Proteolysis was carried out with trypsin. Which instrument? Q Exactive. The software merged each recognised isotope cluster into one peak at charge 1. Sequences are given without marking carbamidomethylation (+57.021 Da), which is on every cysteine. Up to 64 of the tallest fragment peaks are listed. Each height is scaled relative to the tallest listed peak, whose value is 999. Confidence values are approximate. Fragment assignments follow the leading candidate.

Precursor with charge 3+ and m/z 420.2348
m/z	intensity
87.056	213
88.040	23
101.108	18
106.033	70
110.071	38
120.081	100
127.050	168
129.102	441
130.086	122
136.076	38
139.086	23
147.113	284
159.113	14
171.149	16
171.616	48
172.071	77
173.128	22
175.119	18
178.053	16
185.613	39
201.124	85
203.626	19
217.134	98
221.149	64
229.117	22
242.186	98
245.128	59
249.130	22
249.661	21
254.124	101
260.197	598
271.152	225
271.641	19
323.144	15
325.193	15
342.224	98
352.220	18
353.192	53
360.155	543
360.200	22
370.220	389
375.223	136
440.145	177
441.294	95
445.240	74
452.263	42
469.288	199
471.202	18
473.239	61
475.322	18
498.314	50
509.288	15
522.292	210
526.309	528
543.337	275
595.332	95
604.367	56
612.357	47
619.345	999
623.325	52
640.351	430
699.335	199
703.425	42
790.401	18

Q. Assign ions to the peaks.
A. {"y1 +K": 147.113, "y2 +L": 260.197, "y3 +D": 375.223, "y4 +F": 522.292, "y5 +P": 619.345, "y8++ +VGN": 445.240, "b2 +NR": 271.152, "b3 +V": 370.220, "b3++": 185.613, "b4 +V": 469.288, "b5 +G": 526.309, "b6 +N": 640.351, "y1-H2O": 129.102, "y1-NH3": 130.086, "y2-H2O": 242.186, "b2-NH3": 254.124, "b3-NH3": 353.192, "b4-NH3": 452.263, "b5-NH3": 509.288, "b6-NH3": 623.325, "b7-H2O++": 360.200, "a1": 87.056, "a3": 342.224, "a4": 441.294, "a5": 498.314, "a6": 612.357, "internal GN": 172.071, "internal DL-CO": 201.124, "internal PF-CO": 217.134, "internal DL": 229.117, "internal PF": 245.128, "internal PFD": 360.155, "internal PFDL": 473.239, "Imm-D": 88.040, "Imm-K": 101.108, "Imm-F": 120.081}

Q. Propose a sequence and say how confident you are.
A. NRVVGNPFDLK [99%]

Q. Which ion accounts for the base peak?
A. For m/z 619.345, the assignment is y5: the last 5 residues (PFDLK), charge 1+.

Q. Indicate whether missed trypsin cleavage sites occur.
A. Missed cleavages: 1; C-terminal to R2.

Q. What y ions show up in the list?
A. y1, y2, y3, y4, y5 and y8.